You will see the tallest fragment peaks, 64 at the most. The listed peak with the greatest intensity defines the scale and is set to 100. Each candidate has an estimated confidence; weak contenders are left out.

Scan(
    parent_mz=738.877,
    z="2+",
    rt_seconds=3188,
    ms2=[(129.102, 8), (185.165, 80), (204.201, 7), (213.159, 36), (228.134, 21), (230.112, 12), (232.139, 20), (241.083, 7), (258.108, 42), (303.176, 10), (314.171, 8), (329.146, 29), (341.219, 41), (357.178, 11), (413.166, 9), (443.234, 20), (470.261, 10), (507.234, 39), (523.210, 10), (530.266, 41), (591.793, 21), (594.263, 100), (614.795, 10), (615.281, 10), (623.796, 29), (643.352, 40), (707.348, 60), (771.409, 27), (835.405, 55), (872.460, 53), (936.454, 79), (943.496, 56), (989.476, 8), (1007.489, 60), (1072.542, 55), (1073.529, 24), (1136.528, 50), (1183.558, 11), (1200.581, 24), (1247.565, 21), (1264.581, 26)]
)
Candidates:
1. IVQEATQLSGM(ox)AGR [99%]
PTMs: oxidation on M11
Elemental formula: C60H105N19O22S
Matched intensity: 84%
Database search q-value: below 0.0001
From protein: Uncharacterized protein (CHLRE_01g004000v5, A0A2K3E4X3)
Location: 23-36
Species: Chlamydomonas reinhardtii
Fragment assignments:
m/z 185.165: a2
m/z 213.159: b2
m/z 228.134: int(VQ)
m/z 230.112: int(TQ)
m/z 232.139: y2
m/z 258.108: int(QE)
m/z 303.176: y3
m/z 329.146: int(QEA)
m/z 341.219: b3
m/z 357.178: int(VQE)
m/z 443.234: y5-CH4SO
m/z 470.261: b4
m/z 507.234: y5
m/z 530.266: y6-CH4SO
m/z 594.263: y6
m/z 623.796: y12-H2O(2+)
m/z 643.352: y7-CH4SO
m/z 707.348: y7
m/z 771.409: y8-CH4SO
m/z 835.405: y8
m/z 872.460: y9-CH4SO
m/z 936.454: y9
m/z 943.496: y10-CH4SO
m/z 989.476: y10-H2O
m/z 1007.489: y10
m/z 1136.528: y11
m/z 1247.565: y12-NH3
m/z 1264.581: y12

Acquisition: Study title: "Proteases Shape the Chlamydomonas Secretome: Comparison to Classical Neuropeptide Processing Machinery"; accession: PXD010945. Sample origin: Chlamydomonas reinhardtii. Conditions of this sample: material: soluble secretome of mating gametes; extract: SDS-PAGE gel slice, tryptic digest. Protease: trypsin. Which instrument? Orbitrap Fusion.